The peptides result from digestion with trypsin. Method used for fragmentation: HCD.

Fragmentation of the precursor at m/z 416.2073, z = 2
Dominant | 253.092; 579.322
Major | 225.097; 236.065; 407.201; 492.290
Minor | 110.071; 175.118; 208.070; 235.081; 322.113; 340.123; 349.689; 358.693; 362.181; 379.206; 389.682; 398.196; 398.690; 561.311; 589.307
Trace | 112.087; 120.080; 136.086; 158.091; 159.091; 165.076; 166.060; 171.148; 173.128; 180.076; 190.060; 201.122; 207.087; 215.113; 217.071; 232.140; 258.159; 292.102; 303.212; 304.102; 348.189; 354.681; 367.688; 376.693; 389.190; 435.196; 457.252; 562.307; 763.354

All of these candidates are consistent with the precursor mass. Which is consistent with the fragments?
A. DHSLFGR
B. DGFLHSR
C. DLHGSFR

A, peptide DHSLFGR. The matched b and y ions number 8 for A, 2 for B and 2 for C.

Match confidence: 0.99
Marked peaks: y5 579.322 | b2 253.092 | y4 492.290 | a2 225.097 | precursor-H2O++ 407.201 | y3 379.206 | y6++ 358.693 | immonium H 110.071 | y6-H2O++ 349.689 | b2-H2O 235.081 | b3-H2O 322.113 | b3 340.123 | y5-H2O 561.311 | y3-NH3 362.181 | y1 175.118 | y2 232.140 | y1-NH3 158.091 | y2-NH3 215.113 | b4-H2O 435.196 | immonium F 120.080 | int. SL 201.122 | int. SLF 348.189 | immonium R-NH3 112.087 | int. SL-CO 173.128